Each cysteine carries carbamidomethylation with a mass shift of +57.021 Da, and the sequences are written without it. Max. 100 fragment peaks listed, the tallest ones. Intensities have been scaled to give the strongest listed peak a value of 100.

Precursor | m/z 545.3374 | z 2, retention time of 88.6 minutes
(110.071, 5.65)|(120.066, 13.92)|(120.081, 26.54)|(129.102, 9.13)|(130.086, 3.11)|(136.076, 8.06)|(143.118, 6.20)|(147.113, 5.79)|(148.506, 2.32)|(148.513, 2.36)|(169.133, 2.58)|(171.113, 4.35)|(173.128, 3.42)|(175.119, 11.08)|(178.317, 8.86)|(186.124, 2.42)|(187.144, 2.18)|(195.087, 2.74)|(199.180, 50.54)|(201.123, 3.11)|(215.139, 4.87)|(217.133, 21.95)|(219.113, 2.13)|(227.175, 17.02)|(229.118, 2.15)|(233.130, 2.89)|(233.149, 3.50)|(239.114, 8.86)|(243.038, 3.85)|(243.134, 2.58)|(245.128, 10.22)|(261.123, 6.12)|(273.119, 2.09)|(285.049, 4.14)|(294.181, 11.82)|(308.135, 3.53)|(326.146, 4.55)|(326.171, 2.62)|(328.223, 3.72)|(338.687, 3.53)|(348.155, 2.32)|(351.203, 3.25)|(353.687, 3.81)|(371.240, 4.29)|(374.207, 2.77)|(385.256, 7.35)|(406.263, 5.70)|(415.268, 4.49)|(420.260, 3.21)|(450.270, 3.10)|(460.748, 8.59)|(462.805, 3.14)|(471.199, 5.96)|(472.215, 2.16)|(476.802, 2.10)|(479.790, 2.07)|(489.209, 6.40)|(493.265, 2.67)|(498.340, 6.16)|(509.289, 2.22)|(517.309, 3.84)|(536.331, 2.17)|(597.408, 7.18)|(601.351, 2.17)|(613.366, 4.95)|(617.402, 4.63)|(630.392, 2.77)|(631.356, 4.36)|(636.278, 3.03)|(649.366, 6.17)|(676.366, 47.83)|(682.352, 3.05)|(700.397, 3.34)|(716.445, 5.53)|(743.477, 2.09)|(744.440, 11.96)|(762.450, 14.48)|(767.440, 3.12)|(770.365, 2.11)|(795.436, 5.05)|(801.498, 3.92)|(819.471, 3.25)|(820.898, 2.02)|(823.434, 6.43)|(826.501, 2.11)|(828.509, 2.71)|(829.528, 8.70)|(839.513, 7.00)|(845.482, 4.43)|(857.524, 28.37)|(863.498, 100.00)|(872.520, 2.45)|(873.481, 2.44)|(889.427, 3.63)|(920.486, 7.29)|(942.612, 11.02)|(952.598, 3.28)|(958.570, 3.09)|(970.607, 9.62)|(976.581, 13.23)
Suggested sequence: LLTLRPYIT
Confidence: 75%
Lower-ranked matches: LLTIRPYIT (25%)
These differ only by I and L, which have the same mass.
Peaks accounted for (first sequence):
* 120.066 = y1
* 136.076 = Imm-Y
* 199.180 = a2
* 215.139 = y2-H2O
* 227.175 = b2
* 233.130 = int(PY-CO)
* 233.149 = y2
* 261.123 = int(PY)
* 328.223 = b3
* 371.240 = int(TLR)
* 374.207 = int(PYI)
* 420.260 = b7-H2O++
* 476.802 = b8-H2O++
* 479.790 = y8-H2O++
* 493.265 = y4
* 536.331 = precursor-H2O++
* 597.408 = b5
* 631.356 = y5-H2O
* 649.366 = y5
* 744.440 = y6-H2O
* 762.450 = y6
* 829.528 = a7
* 839.513 = b7-H2O
* 845.482 = y7-H2O
* 857.524 = b7
* 863.498 = y7
* 942.612 = a8
* 952.598 = b8-H2O
* 958.570 = y8-H2O
* 970.607 = b8
* 976.581 = y8

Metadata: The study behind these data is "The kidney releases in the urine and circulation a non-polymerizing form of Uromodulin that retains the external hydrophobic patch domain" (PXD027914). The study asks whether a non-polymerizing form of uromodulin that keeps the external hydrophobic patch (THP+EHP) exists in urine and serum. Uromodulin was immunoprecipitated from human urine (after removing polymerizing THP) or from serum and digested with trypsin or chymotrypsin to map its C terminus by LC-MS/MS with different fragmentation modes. Sample conditions: organism: Homo sapiens; method: Orbitrap Fusion Lumos, trypsin digest, EThcD. Peptides were generated by digestion with trypsin. Method used for fragmentation: HCD.